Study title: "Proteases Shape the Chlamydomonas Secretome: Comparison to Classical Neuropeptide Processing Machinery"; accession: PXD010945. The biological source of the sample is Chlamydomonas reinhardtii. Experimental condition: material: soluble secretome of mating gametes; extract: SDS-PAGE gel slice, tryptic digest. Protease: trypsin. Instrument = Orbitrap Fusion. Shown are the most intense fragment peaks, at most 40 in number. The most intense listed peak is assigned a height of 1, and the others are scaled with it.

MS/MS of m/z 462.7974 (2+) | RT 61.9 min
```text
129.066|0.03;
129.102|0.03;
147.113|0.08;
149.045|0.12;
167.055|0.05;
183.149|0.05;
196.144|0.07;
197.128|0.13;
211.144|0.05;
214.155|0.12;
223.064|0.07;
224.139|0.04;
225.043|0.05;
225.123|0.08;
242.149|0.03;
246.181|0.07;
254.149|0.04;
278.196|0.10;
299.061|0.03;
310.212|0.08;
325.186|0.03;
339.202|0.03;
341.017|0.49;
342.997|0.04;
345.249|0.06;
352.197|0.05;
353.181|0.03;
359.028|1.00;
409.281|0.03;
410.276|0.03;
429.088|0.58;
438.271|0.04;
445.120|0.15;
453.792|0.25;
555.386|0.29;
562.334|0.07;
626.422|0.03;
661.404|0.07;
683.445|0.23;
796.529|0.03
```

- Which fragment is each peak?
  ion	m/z
y1 +K	147.113
y2 +V	246.181
y3 +V	345.249
y5 +PI	555.386
y5^2	278.196
y6 +A	626.422
y7 +G	683.445
y8 +L	796.529
b2 +QL	242.149
y1-H2O	129.102
b2-H2O	224.139
b2-NH3	225.123
b4-H2O	352.197
b4-NH3	353.181
b6-H2O	562.334
b7-H2O	661.404
a2	214.155
p-H2O^2	453.792
internal PIV	310.212
internal LGAP	339.202
internal PIVV	409.281

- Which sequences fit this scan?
  QLGAPIVVK
Estimated confidence: high, 99%